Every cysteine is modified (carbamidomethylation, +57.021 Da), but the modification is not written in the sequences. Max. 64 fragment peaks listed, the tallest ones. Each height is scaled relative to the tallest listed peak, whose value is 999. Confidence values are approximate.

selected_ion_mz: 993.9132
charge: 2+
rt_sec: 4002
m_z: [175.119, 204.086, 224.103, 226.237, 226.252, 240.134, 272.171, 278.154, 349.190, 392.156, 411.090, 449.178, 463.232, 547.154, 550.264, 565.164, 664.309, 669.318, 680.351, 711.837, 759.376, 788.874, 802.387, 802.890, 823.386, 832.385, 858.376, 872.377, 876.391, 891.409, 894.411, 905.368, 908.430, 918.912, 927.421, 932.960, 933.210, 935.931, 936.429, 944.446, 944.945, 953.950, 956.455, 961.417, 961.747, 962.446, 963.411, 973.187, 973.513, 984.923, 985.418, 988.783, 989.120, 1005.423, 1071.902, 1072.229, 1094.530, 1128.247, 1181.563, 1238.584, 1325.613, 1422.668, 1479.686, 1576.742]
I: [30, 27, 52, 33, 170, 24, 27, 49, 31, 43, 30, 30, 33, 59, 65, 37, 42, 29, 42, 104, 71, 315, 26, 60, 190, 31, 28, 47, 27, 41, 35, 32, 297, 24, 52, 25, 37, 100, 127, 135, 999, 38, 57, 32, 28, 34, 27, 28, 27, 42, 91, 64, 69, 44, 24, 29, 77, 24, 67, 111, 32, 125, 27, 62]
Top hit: ENS(ph)PGPSGSVSPFNSNAMK
Conf.: confident
PTMs: phosphorylation on S3; Share of listed intensity explained: 38%; Backbone bonds with an ion: 14 of 18; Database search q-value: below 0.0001; Protein match: KH domain-containing protein At3g08620 (At3g08620, Q8GYR4); Residues: 259-277; Species: Arabidopsis thaliana
Peaks accounted for:
mz,ion
278.154,y2
349.190,y3
463.232,y4
550.264,y5
664.309,y6
908.430,y8
1094.530,y10
1181.563,y11
1238.584,y12
1325.613,y13
1422.668,y14
711.837,y14^2+
1479.686,y15
1576.742,y16
788.874,y16^2+
872.377,y17^2+
411.090,b3
565.164,b5
891.409,y8-17
823.386,y17-98^2+
547.154,b5-18

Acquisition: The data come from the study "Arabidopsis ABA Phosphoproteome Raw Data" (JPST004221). Taxonomy: Arabidopsis thaliana. Experimental condition: strain: Col-0; genotype: wild type; material: root; treatment: abscisic acid (ABA); dose: 50 µM; time: 0 min; extract: phosphopeptide enrichment (HAMMOC). The protease used was trypsin. Tandem mass spectra were obtained on Q Exactive by means of HCD fragmentation.